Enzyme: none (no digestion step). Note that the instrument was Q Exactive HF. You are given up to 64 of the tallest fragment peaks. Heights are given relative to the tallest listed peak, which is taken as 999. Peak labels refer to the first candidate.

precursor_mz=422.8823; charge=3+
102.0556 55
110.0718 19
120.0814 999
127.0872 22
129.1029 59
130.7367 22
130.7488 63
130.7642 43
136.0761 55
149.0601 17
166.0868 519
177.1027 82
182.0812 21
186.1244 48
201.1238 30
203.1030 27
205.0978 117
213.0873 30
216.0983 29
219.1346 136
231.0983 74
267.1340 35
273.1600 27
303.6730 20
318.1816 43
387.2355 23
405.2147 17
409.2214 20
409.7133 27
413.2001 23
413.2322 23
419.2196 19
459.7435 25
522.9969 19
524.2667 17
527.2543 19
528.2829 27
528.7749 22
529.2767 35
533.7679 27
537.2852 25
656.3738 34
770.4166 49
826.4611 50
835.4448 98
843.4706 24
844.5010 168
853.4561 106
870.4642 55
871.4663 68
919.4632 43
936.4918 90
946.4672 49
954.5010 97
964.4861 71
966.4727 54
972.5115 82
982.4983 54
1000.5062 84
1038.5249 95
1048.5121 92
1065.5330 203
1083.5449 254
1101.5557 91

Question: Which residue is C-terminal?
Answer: F, that is, phenylalanine.

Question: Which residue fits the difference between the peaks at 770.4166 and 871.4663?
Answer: Peak-to-peak difference 101.0497; matches threonine (T), residue mass 101.0477.

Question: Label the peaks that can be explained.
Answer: imm. F 120.0814, y1 166.0868, b9-H2O 1083.5449, b7-H2O 853.4561, b9 1101.5557, b8 1000.5062, a8 972.5115, a2 231.0983, b7 871.4663, a1 102.0556, b8-H2O 982.4983, b6 770.4166, y2 267.1340, b5 656.3738, internal NT 216.0983, a7 843.4706

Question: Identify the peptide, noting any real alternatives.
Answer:
* EERKLNTETF (99%)

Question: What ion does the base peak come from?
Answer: mz=120.0814; ion=imm. F; description=the immonium ion of phenylalanine

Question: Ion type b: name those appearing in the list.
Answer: b5, b6, b7, b8 and b9.